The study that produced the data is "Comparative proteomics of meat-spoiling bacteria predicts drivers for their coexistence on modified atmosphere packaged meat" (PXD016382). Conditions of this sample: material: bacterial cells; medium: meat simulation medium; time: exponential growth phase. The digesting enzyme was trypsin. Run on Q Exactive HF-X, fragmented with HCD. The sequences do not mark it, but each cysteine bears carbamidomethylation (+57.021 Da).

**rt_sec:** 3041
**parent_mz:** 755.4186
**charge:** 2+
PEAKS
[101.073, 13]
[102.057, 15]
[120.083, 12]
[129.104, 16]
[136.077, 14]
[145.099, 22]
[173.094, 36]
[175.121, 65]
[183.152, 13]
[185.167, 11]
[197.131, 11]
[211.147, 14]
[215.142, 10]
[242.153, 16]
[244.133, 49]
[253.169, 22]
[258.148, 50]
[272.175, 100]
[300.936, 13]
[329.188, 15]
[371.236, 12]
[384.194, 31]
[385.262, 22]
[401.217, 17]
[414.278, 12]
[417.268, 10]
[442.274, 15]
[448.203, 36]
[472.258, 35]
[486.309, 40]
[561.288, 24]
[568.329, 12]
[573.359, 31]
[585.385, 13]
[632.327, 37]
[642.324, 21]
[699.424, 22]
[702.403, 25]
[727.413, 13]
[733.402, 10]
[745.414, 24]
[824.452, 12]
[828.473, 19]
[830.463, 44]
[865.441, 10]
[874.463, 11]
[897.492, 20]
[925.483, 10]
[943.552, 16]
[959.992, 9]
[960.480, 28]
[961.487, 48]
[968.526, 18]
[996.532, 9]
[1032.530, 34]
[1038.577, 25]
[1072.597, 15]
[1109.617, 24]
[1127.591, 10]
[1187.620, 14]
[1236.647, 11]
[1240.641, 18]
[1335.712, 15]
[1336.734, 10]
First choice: IRSDLTFYLPER (prob. 99%)
Mods: none | Formula: C69H108N18O20 | Calculated monoisotopic mass: 1508.7987 Da | Error: +15.8 ppm | Matched intensity: 22% | Backbone bonds with an ion: 6 of 11 | Stretches of unproven order: I1-R2, S3-D4, T6-Y8, P10-E11
Peak annotations:
| m/z | ion |
|---|---|
| 175.121 | y1 |
| 401.217 | y3 |
| 925.483 | y7 |
| 1038.577 | y8 |
| 1240.641 | y10 |
| 472.258 | b4 |
| 996.532 | b8 |
| 1109.617 | b9 |
| 1335.712 | b11 |
| 384.194 | y3-NH3 |
| 253.169 | b2-NH3 |
| 102.057 | imm E |
| 120.083 | imm F |
| 136.077 | imm Y |